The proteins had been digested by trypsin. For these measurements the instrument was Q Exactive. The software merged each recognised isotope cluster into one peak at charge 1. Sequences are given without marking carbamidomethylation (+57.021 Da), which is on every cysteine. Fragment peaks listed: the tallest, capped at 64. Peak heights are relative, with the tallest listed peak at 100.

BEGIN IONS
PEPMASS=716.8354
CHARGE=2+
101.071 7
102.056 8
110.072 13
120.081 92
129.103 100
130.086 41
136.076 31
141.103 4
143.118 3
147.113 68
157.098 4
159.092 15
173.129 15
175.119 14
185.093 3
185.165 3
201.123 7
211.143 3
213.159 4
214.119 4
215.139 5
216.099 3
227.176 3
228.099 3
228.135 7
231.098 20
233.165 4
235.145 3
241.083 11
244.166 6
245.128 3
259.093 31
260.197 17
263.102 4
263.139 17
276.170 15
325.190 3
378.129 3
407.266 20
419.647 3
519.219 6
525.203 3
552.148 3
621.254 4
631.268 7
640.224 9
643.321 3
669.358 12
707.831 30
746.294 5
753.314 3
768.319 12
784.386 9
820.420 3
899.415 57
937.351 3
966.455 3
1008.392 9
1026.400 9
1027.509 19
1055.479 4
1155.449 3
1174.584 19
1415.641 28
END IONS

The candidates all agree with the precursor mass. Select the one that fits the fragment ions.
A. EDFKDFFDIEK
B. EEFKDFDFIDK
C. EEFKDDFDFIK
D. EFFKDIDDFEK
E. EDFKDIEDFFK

Chosen: C (EEFKDDFDFIK).

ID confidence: 0.99
Assignments: 102.056 a1, 120.081 immonium F, 129.103 y1-H2O, 130.086 y1-NH3, 147.113 y1, 231.098 a2, 241.083 b2-H2O, 259.093 b2, 260.197 y2, 263.102 internal DF, 276.170 internal FK, 378.129 internal DDF, 407.266 y3, 631.268 b5-H2O, 669.358 y5, 707.831 p-H2O 2+, 746.294 b6-H2O, 784.386 y6, 899.415 y7, 1008.392 b8-H2O, 1026.400 b8, 1027.509 y8, 1155.449 b9-H2O, 1174.584 y9